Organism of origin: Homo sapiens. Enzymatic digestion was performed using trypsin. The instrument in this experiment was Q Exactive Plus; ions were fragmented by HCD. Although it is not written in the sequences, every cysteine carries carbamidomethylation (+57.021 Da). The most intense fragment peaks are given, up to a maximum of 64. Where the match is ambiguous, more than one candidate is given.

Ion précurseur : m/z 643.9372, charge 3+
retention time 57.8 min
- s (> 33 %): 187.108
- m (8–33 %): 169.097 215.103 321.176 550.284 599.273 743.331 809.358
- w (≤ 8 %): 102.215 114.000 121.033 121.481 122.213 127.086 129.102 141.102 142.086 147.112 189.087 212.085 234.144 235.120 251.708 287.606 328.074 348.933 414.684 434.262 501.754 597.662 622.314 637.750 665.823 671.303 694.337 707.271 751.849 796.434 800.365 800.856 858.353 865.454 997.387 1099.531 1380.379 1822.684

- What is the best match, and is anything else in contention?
  * DVDDGSGSPHS(ph)PHQLSSK	0.99

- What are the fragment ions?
  m/z 129.102: y1-18
m/z 147.112: y1
m/z 187.108: a2
m/z 215.103: b2
m/z 234.144: y2
m/z 235.120: int. PH
m/z 321.176: y3
m/z 434.262: y4
m/z 501.754: y9-98(2+)
m/z 550.284: y10-98(2+)
m/z 599.273: y10(2+)
m/z 622.314: y12-98(2+)
m/z 665.823: y13-98(2+)
m/z 671.303: y12(2+)
m/z 694.337: y14-98(2+)
m/z 743.331: y14(2+)
m/z 751.849: y15-98(2+)
m/z 796.434: y7
m/z 809.358: y16-98(2+)
m/z 858.353: y16(2+)
m/z 865.454: y8-98

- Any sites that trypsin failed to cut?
  It has none.

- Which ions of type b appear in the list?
  b2.